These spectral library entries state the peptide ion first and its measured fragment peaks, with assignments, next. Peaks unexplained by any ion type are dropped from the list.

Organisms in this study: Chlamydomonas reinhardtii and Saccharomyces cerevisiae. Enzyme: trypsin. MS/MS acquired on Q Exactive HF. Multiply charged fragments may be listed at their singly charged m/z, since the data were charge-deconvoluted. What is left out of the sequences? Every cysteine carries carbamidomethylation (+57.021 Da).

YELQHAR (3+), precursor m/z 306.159
```
84.0449;9 [imm(E-H2O)]
86.0970;55 [imm(L/I)]
101.0713;11 [imm(Q)]
102.0552;6 [imm(E)]
110.0716;20 [imm(H)]
112.0872;3 [imm(R-NH3)]
136.0757;100 [imm(Y)]
158.0931;3 [y1-NH3]
175.1191;30 [y1]
192.1114;8 [y3++]
242.1496;3 [int(LQ)]
246.1562;18 [y2]
247.6276;11 [y4-NH3++]
265.1178;7 [a2]
312.6817;4 [y5++]
383.2145;30 [y3]
494.2482;8 [y4-NH3]
511.2740;17 [y4]
735.3907;15 [y6-H2O]
```
Est. probability: 0.99

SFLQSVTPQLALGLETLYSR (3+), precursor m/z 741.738
```
158.0924;6 [y1-NH3]
173.1285;9 [int(VT-CO)]
175.1192;23 [y1]
187.1448;5 [int(TL-CO)]
201.1242;11 [int(VT)]
207.1130;18 [a2]
215.1400;6 [int(TL)]
226.1189;21 [int(PQ)]
235.1078;22 [b2]
242.1509;12 [int(LQ)]
245.1281;6 [y2-NH3]
262.1512;8 [y2]
339.2043;8 [int(PQL)]
410.2389;8 [int(PQLA)]
425.2138;16 [y3]
476.2574;6 [b4]
538.2958;10 [y4]
639.3489;33 [y5]
745.3931;6 [b7-H2O]
763.3923;12 [b7]
768.3875;31 [y6]
881.4672;19 [y7]
938.4944;100 [y8]
988.5179;12 [b9]
1051.5784;42 [y9]
1122.6199;23 [y10]
1235.6893;9 [y11]
```
Est. probability: 0.99